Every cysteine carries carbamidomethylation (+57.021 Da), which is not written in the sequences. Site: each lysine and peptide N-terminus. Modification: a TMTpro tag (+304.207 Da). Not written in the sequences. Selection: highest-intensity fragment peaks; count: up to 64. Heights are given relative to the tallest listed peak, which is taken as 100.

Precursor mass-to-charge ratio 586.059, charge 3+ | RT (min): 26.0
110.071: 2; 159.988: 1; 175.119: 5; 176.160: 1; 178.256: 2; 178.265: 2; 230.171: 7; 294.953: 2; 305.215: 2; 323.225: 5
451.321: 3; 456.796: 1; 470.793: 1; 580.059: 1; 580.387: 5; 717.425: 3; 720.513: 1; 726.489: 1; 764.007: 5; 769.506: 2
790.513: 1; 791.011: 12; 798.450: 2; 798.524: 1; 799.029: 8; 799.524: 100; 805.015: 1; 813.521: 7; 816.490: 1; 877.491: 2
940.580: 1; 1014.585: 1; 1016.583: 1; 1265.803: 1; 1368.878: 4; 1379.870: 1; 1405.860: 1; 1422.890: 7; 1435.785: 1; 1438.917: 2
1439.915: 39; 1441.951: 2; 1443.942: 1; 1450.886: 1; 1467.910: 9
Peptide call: AKVEKLR, probable, 90%
PTMs: only the fixed ones
Backbone bonds with an ion: 2 of 6
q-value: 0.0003
Neutral mass: 1755.155 Da
Order taken from the database: A1-E4, K5-L6
Assignments:
580.39	precursor-17^3
175.12	y1
305.22	whole tag
720.51	y3
580.06	precursor-18^3

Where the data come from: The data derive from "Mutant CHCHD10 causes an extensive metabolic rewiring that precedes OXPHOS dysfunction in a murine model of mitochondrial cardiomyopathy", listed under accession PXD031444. Source organism: Mus musculus. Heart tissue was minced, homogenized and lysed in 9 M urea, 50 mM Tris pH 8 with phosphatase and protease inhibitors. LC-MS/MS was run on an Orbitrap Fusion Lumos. Recorded for this sample: material: heart. The proteins had been digested by trypsin. The mass spectrometer used was Orbitrap Fusion Lumos, with HCD as the fragmentation method.